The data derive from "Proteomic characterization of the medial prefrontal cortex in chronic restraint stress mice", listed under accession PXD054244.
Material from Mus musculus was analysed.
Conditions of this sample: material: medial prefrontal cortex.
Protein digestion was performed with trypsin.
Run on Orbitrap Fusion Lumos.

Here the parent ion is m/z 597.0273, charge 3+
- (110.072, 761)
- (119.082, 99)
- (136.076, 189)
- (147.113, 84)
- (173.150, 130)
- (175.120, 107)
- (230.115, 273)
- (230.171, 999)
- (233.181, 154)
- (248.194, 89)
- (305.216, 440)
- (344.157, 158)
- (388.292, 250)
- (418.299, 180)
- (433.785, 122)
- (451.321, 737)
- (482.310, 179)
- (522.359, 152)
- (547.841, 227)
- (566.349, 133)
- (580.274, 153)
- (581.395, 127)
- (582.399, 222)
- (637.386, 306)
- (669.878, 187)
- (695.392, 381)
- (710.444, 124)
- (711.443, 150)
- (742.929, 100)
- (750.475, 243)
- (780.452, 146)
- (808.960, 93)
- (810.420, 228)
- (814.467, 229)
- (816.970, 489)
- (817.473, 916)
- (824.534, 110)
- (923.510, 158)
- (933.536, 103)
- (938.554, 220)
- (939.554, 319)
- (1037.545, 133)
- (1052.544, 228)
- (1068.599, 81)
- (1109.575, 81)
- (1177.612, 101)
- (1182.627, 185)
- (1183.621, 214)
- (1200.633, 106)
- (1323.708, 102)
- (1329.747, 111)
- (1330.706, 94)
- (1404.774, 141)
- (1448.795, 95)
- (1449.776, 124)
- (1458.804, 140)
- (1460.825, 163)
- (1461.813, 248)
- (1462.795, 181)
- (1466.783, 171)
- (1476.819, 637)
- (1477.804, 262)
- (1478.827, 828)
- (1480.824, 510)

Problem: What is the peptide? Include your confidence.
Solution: [+304.2071]-K[+304.2071]ELDEDK[+304.2071]
Conf.: confident, 99%

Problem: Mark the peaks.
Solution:
tag ion	305.216
b2^2	433.785
y1	451.321
b4^2	547.841
y2	566.349
b6^2	669.878
y3	695.392
y4	810.420
y5	923.510
y6	1052.544

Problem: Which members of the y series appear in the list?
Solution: y1, y2, y3, y4, y5 and y6.

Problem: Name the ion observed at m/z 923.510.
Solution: At m/z 923.510: y5, corresponding to the last 5 residues (LDEDK), charge 1+.

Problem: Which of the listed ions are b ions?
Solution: b2, b4 and b6.

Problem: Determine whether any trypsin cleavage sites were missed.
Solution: 1, on the C-terminal side of K1.